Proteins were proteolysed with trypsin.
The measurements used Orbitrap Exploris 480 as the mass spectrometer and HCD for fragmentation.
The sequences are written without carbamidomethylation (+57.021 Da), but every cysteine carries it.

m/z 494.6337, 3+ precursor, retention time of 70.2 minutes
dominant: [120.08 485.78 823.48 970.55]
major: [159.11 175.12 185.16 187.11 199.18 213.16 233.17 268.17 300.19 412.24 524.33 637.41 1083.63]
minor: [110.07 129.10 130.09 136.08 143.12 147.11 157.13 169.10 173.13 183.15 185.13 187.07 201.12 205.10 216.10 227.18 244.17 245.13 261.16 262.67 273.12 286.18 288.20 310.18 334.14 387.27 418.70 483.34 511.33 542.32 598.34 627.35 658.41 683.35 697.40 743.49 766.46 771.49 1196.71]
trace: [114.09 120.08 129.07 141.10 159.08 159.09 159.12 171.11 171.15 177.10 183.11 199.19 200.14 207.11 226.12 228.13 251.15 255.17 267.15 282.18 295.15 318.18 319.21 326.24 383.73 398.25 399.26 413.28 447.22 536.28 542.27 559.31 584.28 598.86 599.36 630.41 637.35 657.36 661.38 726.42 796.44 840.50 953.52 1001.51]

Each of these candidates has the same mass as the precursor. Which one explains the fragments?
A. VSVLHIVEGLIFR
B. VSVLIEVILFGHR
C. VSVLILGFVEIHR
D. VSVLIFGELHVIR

VSVLIFGELHVIR, option D.

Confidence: 0.99
Matched peaks: 110.07: immonium H; 120.08: immonium F; 159.08: GE-CO internal; 159.11: a2; 169.10: b2-H2O; 175.12: y1; 177.10: FG-CO internal; 185.16: VL-CO internal; 187.07: GE internal; 187.11: b2; 199.18: LI-CO internal; 205.10: FG internal; 213.16: VL internal; 227.18: LI internal; 233.17: IF-CO internal; 251.15: LH internal; 261.16: IF internal; 262.67: y4++; 268.17: b3-H2O; 282.18: SVL-H2O internal; 286.18: b3; 288.20: y2; 300.19: SVL internal; 318.18: IFG internal; 319.21: y5++; 326.24: VLI internal; 334.14: FGE internal; 383.73: y6++; 387.27: y3; 399.26: b4; 412.24: y7++; 413.28: SVLI internal; 447.22: IFGE internal; 485.78: y8++; 524.33: y4; 542.32: y9++; 598.86: y10++; 599.36: y10++ M+1; 637.41: y5; 766.46: y6; 823.48: y7; 953.52: y8-NH3; 970.55: y8; 1083.63: y9; 1196.71: y10